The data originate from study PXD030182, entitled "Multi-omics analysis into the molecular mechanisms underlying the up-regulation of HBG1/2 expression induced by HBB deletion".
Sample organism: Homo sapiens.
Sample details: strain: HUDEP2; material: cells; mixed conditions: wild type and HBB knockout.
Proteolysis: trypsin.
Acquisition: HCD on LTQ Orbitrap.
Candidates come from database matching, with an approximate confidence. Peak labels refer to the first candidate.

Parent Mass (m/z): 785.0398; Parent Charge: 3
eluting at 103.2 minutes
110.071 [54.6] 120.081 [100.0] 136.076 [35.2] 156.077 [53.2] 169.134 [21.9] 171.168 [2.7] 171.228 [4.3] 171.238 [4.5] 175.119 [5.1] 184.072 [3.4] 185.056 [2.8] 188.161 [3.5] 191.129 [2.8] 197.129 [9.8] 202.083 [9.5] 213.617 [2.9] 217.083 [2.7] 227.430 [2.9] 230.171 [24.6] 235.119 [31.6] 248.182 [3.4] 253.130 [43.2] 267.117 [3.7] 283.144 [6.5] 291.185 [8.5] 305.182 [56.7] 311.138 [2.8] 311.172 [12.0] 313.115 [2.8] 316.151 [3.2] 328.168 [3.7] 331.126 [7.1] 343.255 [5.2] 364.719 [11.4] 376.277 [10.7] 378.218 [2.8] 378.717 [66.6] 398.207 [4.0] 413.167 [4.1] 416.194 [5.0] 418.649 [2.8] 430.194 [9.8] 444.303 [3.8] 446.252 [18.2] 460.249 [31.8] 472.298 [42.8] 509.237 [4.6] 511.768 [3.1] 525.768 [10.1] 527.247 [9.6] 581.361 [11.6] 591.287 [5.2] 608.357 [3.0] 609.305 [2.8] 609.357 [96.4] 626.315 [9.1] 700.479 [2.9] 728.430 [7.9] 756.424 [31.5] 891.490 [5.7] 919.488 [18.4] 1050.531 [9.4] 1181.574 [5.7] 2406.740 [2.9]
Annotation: [(156.077, "y1"), (253.130, "y2"), (416.194, "y3"), (343.255, "b1"), (472.298, "b2"), (609.357, "b3"), (305.182, "b3^2"), (756.424, "b4"), (378.717, "b4^2"), (919.488, "b5"), (460.249, "b5^2"), (1050.531, "b6"), (525.768, "b6^2"), (1181.574, "b7"), (591.287, "b7^2"), (235.119, "y2-H2O"), (444.303, "a2"), (581.361, "a3"), (728.430, "a4"), (891.490, "a5"), (169.134, "PV-CO internal"), (184.072, "NS-H2O internal"), (197.129, "PV internal"), (202.083, "NS internal"), (217.083, "SE internal"), (283.144, "FY-CO internal"), (311.138, "FY internal"), (311.172, "PVN internal"), (313.115, "NSE-H2O internal"), (316.151, "SEV internal"), (328.168, "MPV internal"), (331.126, "NSE internal"), (398.207, "PVNS internal"), (430.194, "VNSE internal"), (527.247, "PVNSE internal"), (626.315, "PVNSEV internal"), (110.071, "immonium H"), (120.081, "immonium F"), (136.076, "immonium Y"), (230.171, "whole tag")]
Top hit: (tmt)-LEHFYMMPVNSEVMYPH, confident
Mods: a TMT 6/10/11-plex tag on the N-terminus
Error: +1.3 ppm
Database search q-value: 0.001
Organism: Homo sapiens
Precursor neutral mass: 2352.098 Da
Residues whose order the peaks leave open: P8-M14